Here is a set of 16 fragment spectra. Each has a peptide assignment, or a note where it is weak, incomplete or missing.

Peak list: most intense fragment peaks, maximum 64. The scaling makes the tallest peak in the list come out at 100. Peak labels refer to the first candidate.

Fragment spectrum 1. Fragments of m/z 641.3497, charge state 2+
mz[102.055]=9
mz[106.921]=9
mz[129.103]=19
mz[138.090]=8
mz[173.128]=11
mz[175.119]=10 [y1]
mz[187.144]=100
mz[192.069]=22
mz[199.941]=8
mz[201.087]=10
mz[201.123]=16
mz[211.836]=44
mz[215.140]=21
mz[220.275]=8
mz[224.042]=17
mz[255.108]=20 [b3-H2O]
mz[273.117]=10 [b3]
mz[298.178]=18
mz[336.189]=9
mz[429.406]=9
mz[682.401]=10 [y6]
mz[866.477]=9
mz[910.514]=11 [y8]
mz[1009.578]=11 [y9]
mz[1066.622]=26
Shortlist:
1. NGTVDIVIGTHR, high
Intensity explained: 16%

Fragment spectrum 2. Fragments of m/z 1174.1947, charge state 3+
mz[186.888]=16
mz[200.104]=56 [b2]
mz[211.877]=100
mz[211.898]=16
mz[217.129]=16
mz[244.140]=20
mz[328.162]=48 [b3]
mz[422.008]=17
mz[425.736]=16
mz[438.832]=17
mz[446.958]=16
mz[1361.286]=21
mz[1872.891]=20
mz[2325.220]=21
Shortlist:
1. AQQAQGGANAEGKADDNVVDAEYEEVNDDQNKK, low

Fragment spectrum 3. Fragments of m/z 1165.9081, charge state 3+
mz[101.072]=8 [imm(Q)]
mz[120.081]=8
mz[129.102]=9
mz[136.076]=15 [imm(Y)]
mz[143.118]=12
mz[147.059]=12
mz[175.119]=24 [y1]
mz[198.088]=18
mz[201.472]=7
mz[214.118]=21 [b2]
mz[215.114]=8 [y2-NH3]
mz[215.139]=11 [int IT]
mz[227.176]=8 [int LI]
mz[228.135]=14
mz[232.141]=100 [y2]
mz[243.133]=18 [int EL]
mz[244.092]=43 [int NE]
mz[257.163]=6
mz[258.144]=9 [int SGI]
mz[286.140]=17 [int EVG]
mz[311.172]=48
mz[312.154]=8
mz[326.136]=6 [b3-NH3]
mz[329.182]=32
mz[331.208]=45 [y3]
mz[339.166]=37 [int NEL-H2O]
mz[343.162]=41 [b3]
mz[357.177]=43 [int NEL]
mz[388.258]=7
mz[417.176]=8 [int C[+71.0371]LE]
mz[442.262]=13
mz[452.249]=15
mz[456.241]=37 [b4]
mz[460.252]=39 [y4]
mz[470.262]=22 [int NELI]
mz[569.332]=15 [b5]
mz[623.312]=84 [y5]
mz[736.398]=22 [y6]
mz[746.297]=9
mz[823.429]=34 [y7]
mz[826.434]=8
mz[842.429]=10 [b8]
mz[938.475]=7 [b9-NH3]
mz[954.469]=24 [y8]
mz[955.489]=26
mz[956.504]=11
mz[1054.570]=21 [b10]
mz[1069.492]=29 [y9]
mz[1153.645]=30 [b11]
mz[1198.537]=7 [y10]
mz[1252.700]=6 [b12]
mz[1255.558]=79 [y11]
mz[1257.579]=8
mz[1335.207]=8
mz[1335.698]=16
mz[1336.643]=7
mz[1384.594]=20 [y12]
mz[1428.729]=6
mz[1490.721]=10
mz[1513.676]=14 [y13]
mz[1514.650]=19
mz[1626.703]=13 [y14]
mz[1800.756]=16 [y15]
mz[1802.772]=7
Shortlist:
1. VNELIESGIVVVITTQC[+71.0371]LEEGEDMSIYEVGR, high

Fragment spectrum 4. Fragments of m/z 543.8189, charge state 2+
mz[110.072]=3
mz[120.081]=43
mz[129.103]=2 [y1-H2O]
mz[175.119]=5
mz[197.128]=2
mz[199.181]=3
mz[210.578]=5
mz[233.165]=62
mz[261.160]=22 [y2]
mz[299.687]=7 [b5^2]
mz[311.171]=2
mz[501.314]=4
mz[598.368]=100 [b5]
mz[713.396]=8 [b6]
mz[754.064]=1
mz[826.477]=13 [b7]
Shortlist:
1. KNLKNDLNK, moderate

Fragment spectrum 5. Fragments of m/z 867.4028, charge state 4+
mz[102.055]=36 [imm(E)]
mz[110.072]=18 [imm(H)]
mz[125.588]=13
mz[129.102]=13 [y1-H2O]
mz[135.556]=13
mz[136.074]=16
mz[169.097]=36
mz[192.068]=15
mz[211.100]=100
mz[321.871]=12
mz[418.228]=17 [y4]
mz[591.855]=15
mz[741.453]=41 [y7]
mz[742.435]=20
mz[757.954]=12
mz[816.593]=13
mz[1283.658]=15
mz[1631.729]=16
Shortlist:
1. IREEFLEDHQQENEGSNEPAEEDPLIAEAK, low

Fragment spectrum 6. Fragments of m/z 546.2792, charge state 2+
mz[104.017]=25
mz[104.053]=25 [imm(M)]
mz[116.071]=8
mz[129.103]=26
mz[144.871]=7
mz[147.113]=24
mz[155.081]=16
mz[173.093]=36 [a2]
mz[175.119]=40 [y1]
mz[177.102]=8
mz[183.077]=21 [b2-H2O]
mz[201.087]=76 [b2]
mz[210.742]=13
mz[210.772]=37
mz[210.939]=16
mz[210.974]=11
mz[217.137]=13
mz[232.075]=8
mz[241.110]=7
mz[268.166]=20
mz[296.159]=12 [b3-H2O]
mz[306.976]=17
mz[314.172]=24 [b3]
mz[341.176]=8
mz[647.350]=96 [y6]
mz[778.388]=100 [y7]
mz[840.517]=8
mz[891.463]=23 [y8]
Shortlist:
1. EAIMTGQSVR, high
Intensity explained: 63%

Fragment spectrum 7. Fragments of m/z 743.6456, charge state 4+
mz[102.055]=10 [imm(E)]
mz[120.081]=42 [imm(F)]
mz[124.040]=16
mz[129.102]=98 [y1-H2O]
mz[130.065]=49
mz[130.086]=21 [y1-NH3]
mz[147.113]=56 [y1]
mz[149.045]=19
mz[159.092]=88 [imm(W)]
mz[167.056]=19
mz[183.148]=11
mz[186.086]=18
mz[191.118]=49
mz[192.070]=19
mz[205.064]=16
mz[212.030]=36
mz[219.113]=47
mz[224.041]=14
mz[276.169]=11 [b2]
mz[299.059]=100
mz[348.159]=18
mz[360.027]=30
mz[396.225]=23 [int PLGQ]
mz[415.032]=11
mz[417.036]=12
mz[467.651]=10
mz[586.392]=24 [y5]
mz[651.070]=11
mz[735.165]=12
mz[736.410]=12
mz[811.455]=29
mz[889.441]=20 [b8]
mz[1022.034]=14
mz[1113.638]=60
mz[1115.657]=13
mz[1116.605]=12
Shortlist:
1. KFQAGELDWAGM(ox)PLGQLPTESLPTLKK, low

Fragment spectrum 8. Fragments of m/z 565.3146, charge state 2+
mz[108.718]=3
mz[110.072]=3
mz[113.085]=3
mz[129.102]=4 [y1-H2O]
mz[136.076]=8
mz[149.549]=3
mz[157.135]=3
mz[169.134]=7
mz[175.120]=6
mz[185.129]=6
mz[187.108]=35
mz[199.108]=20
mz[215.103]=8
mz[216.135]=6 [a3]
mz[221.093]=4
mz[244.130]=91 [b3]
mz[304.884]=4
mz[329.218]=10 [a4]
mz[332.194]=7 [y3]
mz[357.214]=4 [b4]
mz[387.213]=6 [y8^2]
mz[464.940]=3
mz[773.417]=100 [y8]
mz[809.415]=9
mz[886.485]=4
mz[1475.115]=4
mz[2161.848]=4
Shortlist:
1. SGVIPSSAVGQK, high
Intensity explained: 62%

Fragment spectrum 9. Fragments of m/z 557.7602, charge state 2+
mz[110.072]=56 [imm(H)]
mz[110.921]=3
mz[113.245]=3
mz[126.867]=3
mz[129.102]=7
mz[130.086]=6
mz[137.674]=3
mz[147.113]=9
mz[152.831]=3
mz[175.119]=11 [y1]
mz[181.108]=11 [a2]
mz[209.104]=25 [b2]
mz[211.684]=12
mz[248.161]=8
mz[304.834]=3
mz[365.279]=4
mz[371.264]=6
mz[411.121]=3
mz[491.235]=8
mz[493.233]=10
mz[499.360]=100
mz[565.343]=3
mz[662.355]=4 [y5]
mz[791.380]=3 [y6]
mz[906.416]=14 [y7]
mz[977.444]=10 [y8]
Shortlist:
1. HADEKETER, very high
Intensity explained: 41%

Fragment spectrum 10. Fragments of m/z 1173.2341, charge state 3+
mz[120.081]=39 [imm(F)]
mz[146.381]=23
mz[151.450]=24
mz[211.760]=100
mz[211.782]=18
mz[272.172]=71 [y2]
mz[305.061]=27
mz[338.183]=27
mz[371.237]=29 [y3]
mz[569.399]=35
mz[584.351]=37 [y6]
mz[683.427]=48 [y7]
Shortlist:
1. GQFGHVWIEFEPNEEGAGFEFENAIVGGVVPR, low

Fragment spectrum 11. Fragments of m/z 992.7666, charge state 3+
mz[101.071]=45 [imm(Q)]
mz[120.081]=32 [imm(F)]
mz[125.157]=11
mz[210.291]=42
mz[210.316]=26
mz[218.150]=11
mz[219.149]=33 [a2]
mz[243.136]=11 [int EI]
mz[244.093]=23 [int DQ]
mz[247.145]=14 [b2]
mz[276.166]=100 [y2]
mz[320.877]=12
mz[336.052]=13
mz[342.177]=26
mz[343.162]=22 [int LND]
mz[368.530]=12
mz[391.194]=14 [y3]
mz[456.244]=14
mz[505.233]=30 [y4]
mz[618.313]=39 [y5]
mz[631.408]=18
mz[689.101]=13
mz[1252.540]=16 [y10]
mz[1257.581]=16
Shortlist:
1. FVSLDDDFAQTDQEIEMENMLNDTR, high
Intensity explained: 64%

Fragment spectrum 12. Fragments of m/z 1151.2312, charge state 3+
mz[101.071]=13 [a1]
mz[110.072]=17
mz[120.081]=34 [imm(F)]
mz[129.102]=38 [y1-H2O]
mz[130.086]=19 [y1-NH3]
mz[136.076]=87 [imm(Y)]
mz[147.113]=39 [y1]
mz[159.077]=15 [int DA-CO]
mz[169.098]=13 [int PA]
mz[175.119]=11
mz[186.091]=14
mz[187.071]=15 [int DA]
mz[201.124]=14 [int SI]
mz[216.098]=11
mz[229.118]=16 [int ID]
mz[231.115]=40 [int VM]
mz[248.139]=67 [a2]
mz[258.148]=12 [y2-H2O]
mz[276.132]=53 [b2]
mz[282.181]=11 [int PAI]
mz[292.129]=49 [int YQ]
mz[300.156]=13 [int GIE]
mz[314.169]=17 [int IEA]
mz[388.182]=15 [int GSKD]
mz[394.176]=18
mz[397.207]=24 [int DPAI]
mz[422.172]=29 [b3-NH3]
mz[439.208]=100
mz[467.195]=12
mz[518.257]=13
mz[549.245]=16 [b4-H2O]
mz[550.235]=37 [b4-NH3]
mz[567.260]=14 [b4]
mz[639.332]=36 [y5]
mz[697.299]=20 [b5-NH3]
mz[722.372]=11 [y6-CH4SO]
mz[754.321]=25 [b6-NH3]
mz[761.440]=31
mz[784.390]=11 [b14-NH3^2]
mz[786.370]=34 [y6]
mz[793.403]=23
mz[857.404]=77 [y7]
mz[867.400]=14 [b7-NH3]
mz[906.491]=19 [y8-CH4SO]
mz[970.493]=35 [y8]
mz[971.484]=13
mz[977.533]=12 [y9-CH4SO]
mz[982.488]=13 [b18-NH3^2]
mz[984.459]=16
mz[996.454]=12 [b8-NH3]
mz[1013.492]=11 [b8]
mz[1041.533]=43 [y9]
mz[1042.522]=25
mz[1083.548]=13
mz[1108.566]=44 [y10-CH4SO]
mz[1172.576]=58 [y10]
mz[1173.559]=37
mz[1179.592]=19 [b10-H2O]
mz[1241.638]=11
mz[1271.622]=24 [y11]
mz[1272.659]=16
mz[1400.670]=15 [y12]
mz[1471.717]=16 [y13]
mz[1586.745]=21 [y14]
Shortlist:
1. QFYQFGIEAIGSKDPAIDAEVMALAM(ox)SIYEK, high
Intensity explained: 77%

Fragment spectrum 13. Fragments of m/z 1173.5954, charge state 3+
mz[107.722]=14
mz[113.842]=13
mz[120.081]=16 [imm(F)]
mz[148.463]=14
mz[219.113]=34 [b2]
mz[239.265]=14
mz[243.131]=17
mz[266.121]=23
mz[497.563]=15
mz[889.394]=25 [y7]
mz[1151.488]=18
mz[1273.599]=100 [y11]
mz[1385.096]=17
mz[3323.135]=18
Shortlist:
1. AFLEQFQSLQEGDIVVLAGSIPSSLPHDTYEK, low

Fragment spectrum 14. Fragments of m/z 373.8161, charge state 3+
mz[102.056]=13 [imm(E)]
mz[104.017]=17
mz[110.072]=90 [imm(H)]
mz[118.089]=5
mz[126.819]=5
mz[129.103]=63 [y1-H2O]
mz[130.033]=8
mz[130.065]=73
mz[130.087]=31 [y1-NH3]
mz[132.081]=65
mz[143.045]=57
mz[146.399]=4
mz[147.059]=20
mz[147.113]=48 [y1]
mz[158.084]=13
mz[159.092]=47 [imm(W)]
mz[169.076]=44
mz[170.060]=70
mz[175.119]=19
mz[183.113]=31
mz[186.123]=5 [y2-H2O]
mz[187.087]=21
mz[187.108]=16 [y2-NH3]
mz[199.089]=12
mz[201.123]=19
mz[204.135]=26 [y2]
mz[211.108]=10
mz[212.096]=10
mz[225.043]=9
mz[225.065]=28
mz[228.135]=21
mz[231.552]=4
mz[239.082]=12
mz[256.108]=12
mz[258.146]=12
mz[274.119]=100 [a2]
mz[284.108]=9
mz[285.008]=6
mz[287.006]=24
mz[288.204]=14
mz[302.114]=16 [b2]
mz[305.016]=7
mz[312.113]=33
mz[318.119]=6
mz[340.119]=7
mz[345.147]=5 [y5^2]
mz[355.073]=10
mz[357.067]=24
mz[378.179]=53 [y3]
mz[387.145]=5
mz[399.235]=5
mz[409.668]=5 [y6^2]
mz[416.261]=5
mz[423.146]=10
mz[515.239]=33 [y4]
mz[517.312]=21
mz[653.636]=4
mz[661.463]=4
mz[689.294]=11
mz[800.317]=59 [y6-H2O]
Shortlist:
1. DWEC[+71.0371]HC[+71.0371]GK, high

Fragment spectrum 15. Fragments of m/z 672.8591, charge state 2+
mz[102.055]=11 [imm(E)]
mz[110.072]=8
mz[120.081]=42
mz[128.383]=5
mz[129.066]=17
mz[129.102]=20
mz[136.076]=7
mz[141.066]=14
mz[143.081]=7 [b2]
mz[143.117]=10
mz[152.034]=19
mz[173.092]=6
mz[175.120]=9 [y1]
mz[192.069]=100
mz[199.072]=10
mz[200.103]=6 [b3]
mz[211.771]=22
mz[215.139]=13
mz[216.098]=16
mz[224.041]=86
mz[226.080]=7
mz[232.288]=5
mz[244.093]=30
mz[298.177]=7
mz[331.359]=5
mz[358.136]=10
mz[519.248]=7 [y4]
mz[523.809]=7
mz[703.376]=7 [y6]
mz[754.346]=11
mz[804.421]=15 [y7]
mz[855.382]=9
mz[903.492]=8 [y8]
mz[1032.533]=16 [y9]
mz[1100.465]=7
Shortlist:
1. AAGIEVTAISEQR, high
Intensity explained: 15%

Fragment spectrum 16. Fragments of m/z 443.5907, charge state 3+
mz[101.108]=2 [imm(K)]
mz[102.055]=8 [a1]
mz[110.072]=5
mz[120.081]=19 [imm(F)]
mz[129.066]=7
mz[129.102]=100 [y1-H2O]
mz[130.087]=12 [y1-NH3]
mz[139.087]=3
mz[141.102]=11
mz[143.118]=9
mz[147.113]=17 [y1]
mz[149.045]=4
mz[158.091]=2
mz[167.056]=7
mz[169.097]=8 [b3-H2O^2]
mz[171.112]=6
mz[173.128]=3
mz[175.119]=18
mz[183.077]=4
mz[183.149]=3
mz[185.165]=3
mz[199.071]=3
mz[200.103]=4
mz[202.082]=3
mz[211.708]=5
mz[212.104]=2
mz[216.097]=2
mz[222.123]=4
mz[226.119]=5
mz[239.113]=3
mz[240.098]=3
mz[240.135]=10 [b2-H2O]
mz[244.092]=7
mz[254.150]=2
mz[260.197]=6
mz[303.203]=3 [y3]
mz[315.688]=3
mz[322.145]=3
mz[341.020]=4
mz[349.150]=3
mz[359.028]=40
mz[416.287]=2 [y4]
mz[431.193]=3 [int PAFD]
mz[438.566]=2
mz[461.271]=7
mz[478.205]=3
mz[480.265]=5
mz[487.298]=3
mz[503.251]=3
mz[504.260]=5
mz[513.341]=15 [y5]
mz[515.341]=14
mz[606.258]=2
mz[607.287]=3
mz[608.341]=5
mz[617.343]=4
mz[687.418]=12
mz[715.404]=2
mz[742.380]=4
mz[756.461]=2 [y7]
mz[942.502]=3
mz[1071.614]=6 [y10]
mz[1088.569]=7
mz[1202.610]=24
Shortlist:
1. EKPAFDKPLGVK, very high
Intensity explained: 42%

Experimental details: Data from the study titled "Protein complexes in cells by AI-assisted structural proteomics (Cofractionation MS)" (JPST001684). Species of origin: Bacillus subtilis subsp. subtilis str. 168. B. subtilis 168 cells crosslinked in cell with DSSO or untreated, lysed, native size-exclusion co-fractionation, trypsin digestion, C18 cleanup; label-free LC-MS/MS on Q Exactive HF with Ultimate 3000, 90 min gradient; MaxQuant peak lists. The digestion used trypsin.